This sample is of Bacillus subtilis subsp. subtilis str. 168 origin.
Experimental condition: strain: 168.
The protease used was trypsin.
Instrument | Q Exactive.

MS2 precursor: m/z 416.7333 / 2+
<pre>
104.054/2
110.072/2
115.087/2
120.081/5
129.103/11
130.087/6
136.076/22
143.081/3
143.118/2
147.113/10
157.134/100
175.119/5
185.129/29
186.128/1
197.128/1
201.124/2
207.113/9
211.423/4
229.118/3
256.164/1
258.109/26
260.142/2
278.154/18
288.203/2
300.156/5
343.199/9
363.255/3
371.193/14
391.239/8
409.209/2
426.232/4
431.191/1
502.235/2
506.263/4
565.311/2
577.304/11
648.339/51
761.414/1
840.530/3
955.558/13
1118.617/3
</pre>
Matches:
* ALAADLMK (high, 99%)
PTMs: none
Calculated mass: 831.4524 Da
Matched intensity: 76%
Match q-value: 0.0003
From protein: Fumarate hydratase class II (fumC, P07343)
Position in protein: 281-288
Precursor neutral mass: 831.452 Da
Assigned peaks: y1 at 147.113, y2 at 278.154, y3 at 391.239, y4 at 506.263, y5 at 577.304, y6 at 648.339, y7 at 761.414, b2 at 185.129, b3 at 256.164, y1-H2O at 129.103, y1-NH3 at 130.087, y2-H2O at 260.142, a2 at 157.134, int(AA-CO) at 115.087, int(AA) at 143.081, int(DL-CO) at 201.124, int(DL) at 229.118, int(AAD) at 258.109, int(ADL) at 300.156, int(LAAD) at 371.193, imm M at 104.054